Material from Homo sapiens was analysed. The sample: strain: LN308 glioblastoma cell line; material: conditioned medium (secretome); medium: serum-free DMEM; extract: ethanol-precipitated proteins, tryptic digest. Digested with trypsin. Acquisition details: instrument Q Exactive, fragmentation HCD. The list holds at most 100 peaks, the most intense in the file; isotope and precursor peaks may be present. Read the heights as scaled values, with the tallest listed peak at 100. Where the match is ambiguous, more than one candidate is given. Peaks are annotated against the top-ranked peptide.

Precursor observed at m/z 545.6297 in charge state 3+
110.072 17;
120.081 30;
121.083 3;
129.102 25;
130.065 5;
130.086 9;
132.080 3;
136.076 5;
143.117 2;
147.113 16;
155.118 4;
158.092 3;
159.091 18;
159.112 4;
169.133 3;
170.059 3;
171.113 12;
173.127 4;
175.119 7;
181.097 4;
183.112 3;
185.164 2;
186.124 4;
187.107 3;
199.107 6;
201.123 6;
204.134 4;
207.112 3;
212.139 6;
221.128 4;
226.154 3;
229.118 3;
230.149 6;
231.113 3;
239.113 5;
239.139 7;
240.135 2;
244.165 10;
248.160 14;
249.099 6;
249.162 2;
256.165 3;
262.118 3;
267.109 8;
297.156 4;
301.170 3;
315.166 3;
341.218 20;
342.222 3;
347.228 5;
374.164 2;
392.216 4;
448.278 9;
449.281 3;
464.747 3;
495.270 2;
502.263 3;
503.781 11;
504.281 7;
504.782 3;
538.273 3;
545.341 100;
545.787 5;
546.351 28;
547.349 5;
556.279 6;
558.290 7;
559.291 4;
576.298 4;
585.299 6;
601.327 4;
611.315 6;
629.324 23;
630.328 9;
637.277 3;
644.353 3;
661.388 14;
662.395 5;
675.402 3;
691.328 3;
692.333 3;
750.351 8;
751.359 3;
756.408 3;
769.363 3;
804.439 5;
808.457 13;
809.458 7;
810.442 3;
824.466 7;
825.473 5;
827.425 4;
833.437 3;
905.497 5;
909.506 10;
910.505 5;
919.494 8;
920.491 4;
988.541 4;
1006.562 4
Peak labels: 147.113 (y1); 248.160 (y2); 347.228 (y3); 448.278 (y4); 661.388 (y6); 808.457 (y7); 909.506 (y8); 1006.562 (y9); 503.781 (y9^2+); 256.165 (b2); 558.290 (b6); 629.324 (b7); 315.166 (b7^2+); 827.425 (b9); 129.102 (y1-H2O); 130.086 (y1-NH3); 230.149 (y2-H2O); 644.353 (y6-NH3); 988.541 (y9-H2O); 495.270 (y9-NH3^2+); 239.139 (b2-NH3); 611.315 (b7-H2O); 585.299 (b12-H2O^2+); 601.327 (a7); 559.291 (internal-PTFNV); 120.081 (immonium F); 121.083 (immonium F 13C); 249.162 (y2 13C); 449.281 (y4 13C); 504.281 (y9^2+ 13C); 504.782 (y9^2+ 13C2); 630.328 (b7 13C); 662.395 (y6 13C); 809.458 (y7 13C); 910.505 (y8 13C)
Sequence: (+26)-TKSTGGAPTFNVTVTK, probability 65%
Precursor neutral mass: 1633.867 Da